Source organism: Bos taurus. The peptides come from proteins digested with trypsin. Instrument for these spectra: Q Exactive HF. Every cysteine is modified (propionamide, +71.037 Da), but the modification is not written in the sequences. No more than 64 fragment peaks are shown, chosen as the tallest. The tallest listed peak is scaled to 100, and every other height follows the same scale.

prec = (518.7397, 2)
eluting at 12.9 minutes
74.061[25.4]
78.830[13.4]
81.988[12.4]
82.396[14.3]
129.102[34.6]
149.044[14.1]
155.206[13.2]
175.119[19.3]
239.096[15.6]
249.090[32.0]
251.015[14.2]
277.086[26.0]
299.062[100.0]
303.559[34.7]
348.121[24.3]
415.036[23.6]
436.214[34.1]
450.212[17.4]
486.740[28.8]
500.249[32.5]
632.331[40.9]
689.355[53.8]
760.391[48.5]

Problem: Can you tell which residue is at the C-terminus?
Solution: R, that is, arginine.

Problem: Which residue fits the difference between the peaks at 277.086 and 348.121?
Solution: gap=71.035; residue=alanine (A); residue mass=71.037

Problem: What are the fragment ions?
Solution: 175.119 y1, 436.214 y4, 632.331 y6, 689.355 y7, 760.391 y8, 277.086 b2, 348.121 b3, 249.090 a2, 486.740 precursor-CH4SO²⁺

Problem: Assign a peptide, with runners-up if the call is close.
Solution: M[Oxidation]EAGPVSSSR
How sure: 99%

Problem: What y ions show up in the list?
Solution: y1, y4, y6, y7 and y8.